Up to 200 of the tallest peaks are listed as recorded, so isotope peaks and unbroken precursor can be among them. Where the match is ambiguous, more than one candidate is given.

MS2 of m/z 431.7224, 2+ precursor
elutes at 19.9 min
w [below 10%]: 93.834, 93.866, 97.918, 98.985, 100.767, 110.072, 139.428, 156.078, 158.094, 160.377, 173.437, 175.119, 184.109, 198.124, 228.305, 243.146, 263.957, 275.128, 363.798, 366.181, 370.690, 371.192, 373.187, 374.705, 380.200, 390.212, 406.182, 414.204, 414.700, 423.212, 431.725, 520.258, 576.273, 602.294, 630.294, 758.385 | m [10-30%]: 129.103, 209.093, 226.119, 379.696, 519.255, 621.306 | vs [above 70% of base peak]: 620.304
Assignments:
ion	m/z
y1	175.119
y3	390.212
y4	519.255
y5	620.304
y6^2	374.705
b2	243.146
y1-NH3	158.094
y3-NH3	373.187
y5-H2O	602.294
b2-NH3	226.119
parent-NH3^2	423.212
parent^2	431.725
y4 iso1	520.258
y5 iso1	621.306
Sequence: NKTENTR
Estimated confidence: 98%
Calculated mass: 861.4304 Da
Matched intensity: 55%
Bonds covered: 5 of 6
Protein match: Filaggrin (FLG, P20930)
Location: 186-192
Neutral mass: 861.430 Da
Residues the ladder does not order: N5-T6

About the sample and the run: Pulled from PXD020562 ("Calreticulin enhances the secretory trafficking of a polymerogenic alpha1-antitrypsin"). The material is from Homo sapiens. Conditions of this sample: strain: Huh7.5; material: hepatoma cells; treatment: transfected with eYFP-ATZ; extract: GFP-Trap pull-down of eYFP-ATZ. Digestion enzyme: trypsin. Precursor fragmentation: HCD.